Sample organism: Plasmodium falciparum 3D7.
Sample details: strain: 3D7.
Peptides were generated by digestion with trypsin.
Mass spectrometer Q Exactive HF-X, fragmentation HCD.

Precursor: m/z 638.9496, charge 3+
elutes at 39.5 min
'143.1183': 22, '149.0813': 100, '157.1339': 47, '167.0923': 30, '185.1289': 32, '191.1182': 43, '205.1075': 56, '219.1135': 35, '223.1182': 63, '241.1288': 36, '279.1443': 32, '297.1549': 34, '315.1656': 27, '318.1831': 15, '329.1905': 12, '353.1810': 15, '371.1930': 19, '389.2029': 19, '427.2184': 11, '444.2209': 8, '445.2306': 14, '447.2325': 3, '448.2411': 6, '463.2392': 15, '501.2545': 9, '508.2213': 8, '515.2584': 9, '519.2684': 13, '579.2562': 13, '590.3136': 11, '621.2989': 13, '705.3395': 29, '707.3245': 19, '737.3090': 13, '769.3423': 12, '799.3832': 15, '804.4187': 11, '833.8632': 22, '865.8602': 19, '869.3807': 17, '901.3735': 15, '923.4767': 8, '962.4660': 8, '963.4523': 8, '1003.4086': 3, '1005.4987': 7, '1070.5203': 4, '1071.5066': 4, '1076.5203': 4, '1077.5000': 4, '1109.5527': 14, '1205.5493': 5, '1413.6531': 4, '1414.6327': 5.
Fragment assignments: 157.1339 = a2, 185.1289 = b2, 833.8632 = y14-CH4SO++, 865.8602 = y14++, 869.3807 = y15-CH4SO++, 901.3735 = y15++, 579.2562 = y5, 737.3090 = y12++, 515.2584 = y5-CH4SO, 508.2213 = y4, 444.2209 = y4-CH4SO, 1205.5493 = b10
Best match: LAEQAERYDEMADAM[Oxidation]R (0.90)
PTMs: oxidation on M15
Chemical formula: C77H123N23O30S2
Monoisotopic mass: 1913.8248 Da
Error: +1.2 ppm
Protein's organism: Plasmodium falciparum
Residues the ladder does not order: E3-Q4, A5-E10, D13-R16